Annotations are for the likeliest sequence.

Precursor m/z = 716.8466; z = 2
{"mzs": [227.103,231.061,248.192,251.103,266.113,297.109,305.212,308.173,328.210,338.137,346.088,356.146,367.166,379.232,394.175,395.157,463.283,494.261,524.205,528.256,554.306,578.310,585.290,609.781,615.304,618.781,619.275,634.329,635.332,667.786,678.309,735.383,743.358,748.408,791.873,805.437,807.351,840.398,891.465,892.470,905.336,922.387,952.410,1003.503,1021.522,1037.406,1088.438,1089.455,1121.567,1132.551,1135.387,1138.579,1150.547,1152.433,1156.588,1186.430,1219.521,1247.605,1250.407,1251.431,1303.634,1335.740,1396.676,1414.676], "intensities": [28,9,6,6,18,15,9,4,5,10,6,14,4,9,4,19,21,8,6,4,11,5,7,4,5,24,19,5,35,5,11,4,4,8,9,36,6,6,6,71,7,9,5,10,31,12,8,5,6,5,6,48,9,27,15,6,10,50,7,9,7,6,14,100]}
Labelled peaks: 248.19 = y2+, 266.11 = b3-NH3+, 305.21 = y3+, 338.14 = int(PEE-H2O), 356.15 = int(PEE), 394.18 = b4-H2O+, 395.16 = b4-NH3+, 463.28 = y5+, 524.21 = b5-NH3+, 578.31 = y6+, 615.30 = y13-H2O++, 635.33 = y7+, 805.44 = y9+, 892.47 = y10+, 952.41 = b10-H2O+, 1003.50 = y11-H2O+, 1132.55 = y12-H2O+, 1150.55 = y12+, 1247.61 = y13+
Peptide call: QGPEESGLGDGTGPK[Label:2H(4)]
Estimated probability: 0.99
Modified residues: a SILAC label on K15; Monoisotopic mass: 1431.6780 Da; Precursor mass error: +0.5 ppm; Bond coverage: 9 of 14; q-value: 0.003; Source protein: Unconventional myosin-XVIIIa (MYO18A, Q92614); Organism: Homo sapiens

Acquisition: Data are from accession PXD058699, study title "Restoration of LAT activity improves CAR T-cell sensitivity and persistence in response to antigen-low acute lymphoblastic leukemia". Origin (species): Homo sapiens. The peptides result from digestion with trypsin. The experiment used Q Exactive HF-X as its mass spectrometer. The software merged each recognised isotope cluster into one peak at charge 1.